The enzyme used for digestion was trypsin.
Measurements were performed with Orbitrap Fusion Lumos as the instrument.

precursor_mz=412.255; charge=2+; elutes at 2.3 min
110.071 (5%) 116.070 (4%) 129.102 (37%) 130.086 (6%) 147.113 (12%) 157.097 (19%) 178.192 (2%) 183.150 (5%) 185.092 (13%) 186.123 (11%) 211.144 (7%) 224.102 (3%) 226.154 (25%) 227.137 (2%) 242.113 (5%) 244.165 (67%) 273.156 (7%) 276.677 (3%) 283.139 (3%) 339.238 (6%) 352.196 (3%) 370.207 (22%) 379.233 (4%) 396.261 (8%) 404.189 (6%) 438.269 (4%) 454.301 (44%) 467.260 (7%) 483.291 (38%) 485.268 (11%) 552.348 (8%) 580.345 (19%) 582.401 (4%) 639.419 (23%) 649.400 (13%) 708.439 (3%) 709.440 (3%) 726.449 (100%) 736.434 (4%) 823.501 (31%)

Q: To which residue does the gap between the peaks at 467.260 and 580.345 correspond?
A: Measured gap 113.085 versus residue mass 113.084: a match to leucine or isoleucine (L/I).

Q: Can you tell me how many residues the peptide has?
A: 8 amino acid residues.

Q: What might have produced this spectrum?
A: PSGKPLPK
Probability correct: 90%

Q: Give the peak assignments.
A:
147.113	y1
244.165	y2
454.301	y4
582.401	y5
639.419	y6
726.449	y7
185.092	b2
242.113	b3
370.207	b4
467.260	b5
580.345	b6
129.102	y1-H2O
130.086	y1-NH3
226.154	y2-H2O
227.137	y2-NH3
339.238	y3-H2O
708.439	y7-H2O
224.102	b3-H2O
352.196	b4-H2O
157.097	a2
552.348	a6
823.501	prec
183.150	internal-PL-CO
186.123	internal-GK
211.144	internal-PL
273.156	internal-SGK
396.261	internal-GKPL